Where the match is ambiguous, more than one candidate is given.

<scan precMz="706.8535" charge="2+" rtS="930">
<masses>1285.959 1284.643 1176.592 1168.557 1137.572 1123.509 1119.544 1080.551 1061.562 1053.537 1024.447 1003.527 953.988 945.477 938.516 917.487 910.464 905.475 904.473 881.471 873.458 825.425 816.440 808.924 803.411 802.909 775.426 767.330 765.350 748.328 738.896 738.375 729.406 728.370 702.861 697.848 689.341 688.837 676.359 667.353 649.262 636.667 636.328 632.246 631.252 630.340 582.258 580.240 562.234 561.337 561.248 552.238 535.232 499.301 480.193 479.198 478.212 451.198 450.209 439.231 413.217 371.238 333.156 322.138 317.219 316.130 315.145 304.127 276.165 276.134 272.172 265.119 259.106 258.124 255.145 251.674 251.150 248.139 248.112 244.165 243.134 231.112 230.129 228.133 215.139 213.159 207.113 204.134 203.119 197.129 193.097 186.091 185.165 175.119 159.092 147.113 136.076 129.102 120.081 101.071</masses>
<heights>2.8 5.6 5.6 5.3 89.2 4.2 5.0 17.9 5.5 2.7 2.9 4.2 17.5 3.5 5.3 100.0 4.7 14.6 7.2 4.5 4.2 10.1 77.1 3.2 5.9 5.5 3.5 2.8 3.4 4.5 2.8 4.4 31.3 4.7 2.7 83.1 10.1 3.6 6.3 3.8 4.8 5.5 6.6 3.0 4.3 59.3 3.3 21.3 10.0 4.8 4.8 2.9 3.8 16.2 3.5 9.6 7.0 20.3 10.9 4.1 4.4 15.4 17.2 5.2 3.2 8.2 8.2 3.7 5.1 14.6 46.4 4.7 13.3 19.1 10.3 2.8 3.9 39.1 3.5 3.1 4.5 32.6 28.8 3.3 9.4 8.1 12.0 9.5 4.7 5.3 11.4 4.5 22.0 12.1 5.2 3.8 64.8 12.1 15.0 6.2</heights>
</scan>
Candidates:
* QFGYTSVMQVPR 0.99
Molecular formula: C63H97N17O18S | Share of listed intensity explained: 64% | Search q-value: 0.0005
Peak labels: 175.12 -> y(1)+ | 272.17 -> y(2)+ | 371.24 -> y(3)+ | 499.30 -> y(4)+ | 630.34 -> y(5)+ | 729.41 -> y(6)+ | 816.44 -> y(7)+ | 917.49 -> y(8)+ | 1080.55 -> y(9)+ | 1137.57 -> y(10)+ | 1284.64 -> y(11)+ | 276.13 -> b(2)+ | 333.16 -> b(3)+ | 255.15 -> y(2)-NH3+ | 258.12 -> b(2)-H2O+ | 259.11 -> b(2)-NH3+ | 315.15 -> b(3)-H2O+ | 316.13 -> b(3)-NH3+ | 478.21 -> b(4)-H2O+ | 580.24 -> b(5)-NH3+ | 765.35 -> b(7)-H2O+ | 1024.45 -> b(9)-H2O+ | 101.07 -> a(1)+ | 248.14 -> a(2)+ | 697.85 -> prec-H2O++ | 197.13 -> int(VP) | 228.13 -> int(QV) | 265.12 -> int(YT) | 304.13 -> int(GYT-H2O) | 322.14 -> int(GYT) | 120.08 -> immonium F | 136.08 -> immonium Y

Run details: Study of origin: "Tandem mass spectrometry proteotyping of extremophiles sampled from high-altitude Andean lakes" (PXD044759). Sample conditions: organism: unclassified Chromatiaceae bacterium; strain: isolate SS13; material: cells. The digestion used trypsin. Note that the instrument was Q Exactive HF.